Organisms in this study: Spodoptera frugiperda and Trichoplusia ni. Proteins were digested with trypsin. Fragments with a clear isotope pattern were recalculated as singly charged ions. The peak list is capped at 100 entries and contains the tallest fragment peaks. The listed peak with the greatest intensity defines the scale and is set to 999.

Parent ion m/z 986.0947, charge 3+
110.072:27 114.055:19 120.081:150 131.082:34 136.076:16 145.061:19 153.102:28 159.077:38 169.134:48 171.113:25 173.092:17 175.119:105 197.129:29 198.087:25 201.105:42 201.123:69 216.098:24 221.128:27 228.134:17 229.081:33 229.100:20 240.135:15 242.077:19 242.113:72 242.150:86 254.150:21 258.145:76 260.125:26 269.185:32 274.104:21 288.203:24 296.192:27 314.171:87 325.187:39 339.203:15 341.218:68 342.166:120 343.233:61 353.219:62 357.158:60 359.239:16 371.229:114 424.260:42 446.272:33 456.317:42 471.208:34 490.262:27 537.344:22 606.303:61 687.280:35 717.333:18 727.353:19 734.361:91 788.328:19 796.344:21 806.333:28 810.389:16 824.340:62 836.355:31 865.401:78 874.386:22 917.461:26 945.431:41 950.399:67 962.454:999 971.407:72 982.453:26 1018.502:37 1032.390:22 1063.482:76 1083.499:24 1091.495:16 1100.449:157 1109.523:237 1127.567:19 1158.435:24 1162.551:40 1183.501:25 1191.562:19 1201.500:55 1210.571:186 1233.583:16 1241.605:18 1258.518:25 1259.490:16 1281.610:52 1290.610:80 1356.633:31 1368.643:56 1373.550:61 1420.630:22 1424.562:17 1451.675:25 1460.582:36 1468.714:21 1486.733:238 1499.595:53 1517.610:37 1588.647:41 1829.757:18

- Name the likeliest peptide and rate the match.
  1. (ac)-ADIEDTHFETGDSGASATFPMQC(cam)SALR: secure

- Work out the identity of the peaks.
  110.072 (H immonium), 114.055 (b1), 120.081 (F immonium), 131.082 (int TG-CO), 145.061 (int SG), 159.077 (int TG), 173.092 (int AT), 175.119 (y1), 198.087 (int SGA-H2O), 201.105 (int PM-CO), 216.098 (int SGA), 229.081 (b2), 229.100 (int PM), 242.113 (int SAT-H2O), 260.125 (int SAT), 274.104 (int TGD), 288.203 (y2), 314.171 (a3), 342.166 (b3), 357.158 (int PMQ), 359.239 (y3), 446.272 (y4), 471.208 (b4), 606.303 (y5), 687.280 (b6), 717.333 (y6-NH3), 734.361 (y6), 796.344 (a7), 806.333 (b7-H2O), 824.340 (b7), 865.401 (y7), 945.431 (y8-NH3), 962.454 (y8), 971.407 (b8), 1100.449 (b9), 1109.523 (y9), 1183.501 (b10-H2O), 1201.500 (b10), 1210.571 (y10), 1258.518 (b11), 1281.610 (y11), 1368.643 (y12), 1373.550 (b12), 1460.582 (b13), 1499.595 (b14-H2O), 1517.610 (b14), 1588.647 (b15), 1829.757 (b18-H2O)

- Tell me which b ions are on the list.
  b1, b2, b3, b4, b6, b7, b8, b9, b10, b11, b12, b13, b14 and b15.

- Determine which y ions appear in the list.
  y1, y2, y3, y4, y5, y6, y7, y8, y9, y10, y11 and y12.